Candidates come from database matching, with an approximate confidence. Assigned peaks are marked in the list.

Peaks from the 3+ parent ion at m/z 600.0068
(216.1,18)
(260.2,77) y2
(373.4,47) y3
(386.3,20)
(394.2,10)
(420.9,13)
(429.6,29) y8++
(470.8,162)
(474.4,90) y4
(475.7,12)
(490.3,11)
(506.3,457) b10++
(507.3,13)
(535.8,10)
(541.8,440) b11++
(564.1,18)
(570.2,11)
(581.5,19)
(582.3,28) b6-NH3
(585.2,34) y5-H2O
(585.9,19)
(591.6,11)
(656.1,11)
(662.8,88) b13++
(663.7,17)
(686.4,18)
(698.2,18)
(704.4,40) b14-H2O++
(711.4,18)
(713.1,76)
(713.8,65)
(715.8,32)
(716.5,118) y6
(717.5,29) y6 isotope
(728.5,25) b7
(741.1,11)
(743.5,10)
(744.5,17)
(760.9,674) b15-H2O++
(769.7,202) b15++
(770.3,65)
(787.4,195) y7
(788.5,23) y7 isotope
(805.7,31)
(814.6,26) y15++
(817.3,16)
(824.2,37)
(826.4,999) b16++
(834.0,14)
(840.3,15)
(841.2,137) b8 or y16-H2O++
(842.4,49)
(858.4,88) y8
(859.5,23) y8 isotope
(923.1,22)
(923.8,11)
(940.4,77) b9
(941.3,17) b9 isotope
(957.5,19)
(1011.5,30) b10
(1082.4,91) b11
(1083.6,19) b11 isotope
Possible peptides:
1. VAENNAEIVAALETLIK (confident)
Chemical formula: C79H136N20O27
Theoretical neutral mass: 1796.9884 Da
Precursor mass error: +5.7 ppm
Bond coverage: 9 of 16

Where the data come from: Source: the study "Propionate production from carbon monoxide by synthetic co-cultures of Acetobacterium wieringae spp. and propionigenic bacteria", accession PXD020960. Species listed for the study: Acetobacterium wieringae and Anaerotignum neopropionicum DSM 3847. Protease: trypsin. Instrument used: LTQ Orbitrap. Fragmentation used: CID. Low-resolution MS/MS; allow 0.5 m/z on fragment masses.